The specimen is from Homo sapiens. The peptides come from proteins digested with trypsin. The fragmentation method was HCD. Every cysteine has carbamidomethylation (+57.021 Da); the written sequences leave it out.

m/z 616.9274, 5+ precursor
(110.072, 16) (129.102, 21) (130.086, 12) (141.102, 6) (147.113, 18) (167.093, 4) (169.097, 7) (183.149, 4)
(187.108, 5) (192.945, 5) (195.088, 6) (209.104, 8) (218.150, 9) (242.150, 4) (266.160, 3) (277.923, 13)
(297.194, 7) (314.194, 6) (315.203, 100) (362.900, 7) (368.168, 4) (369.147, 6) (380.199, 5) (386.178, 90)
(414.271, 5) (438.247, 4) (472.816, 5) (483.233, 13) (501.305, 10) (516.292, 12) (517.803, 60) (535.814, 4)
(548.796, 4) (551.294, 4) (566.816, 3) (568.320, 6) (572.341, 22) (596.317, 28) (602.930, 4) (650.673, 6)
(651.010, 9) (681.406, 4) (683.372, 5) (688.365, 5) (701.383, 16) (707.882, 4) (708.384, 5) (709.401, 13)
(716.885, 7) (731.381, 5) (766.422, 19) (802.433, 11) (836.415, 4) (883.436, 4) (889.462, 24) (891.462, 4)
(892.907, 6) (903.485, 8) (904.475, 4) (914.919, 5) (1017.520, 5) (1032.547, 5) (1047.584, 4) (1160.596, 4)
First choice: RNDPIIGHKTGKDAHATHLQSTEASVPAK as its M+1 isotope, 90%
Elemental formula: C131H215N43O43
Cleavages seen: 20 of 28
Neutral mass: 3079.601 Da (M+1 peak)
Residues whose order the peaks leave open: R1-D3, G11-D13, A14-H18
Peak labels: y1 = 147.113; y2 = 218.150; y3 = 315.203; y4 = 414.271; y5 = 501.305; y6 = 572.341; y7 = 701.383; y8 = 802.433; y9 = 889.462; y10 = 1017.520; b3 = 386.178; b4 = 483.233; b5 = 596.317; b6 = 709.401; b7 = 766.422; b8 = 903.485; b9^2 = 516.292; b10^2 = 566.816; b13^2 = 716.885; b18^3 = 650.673; b19^3 = 688.365; y1-H2O = 129.102; y1-NH3 = 130.086; y3-H2O = 297.194; y5-H2O^2 = 242.150; y7-H2O = 683.372; b3-H2O = 368.168; b13-H2O^2 = 707.882; a5 = 568.320; a6 = 681.406; int PA-CO = 141.102; int GH-CO = 167.093; int PA = 169.097; int SV = 187.108; int GH = 195.088; int AH = 209.104; int HK = 266.160; imm(H) = 110.072; b18^3 iso1 = 651.010; b13-H2O^2 iso1 = 708.384